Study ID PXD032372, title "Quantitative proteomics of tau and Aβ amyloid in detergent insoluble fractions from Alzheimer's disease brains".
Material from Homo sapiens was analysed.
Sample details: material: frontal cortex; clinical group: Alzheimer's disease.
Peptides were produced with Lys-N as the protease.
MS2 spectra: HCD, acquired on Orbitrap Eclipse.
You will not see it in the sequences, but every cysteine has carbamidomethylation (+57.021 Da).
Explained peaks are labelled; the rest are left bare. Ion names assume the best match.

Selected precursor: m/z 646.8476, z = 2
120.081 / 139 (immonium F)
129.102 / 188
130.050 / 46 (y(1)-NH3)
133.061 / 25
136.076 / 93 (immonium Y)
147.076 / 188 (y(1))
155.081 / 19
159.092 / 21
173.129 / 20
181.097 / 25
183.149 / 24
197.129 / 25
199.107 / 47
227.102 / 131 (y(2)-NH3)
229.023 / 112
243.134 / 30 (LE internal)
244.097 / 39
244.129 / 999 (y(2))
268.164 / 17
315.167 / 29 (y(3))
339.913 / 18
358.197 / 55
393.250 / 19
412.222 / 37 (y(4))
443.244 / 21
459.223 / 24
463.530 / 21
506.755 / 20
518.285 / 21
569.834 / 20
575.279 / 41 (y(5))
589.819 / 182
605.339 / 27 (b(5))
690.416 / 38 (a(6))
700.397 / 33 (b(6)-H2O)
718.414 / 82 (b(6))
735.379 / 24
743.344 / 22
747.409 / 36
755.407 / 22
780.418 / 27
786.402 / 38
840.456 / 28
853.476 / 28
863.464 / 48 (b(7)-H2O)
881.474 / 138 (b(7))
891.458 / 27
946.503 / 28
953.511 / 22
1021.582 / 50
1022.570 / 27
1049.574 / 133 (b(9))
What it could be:
* KLEFSIYPAPQ - 90%
Mods: none
Theoretical neutral mass: 1291.6812 Da
Mass error: -0.5 ppm
Matched intensity: 63%
Order not fixed by the main ion series: K1-S5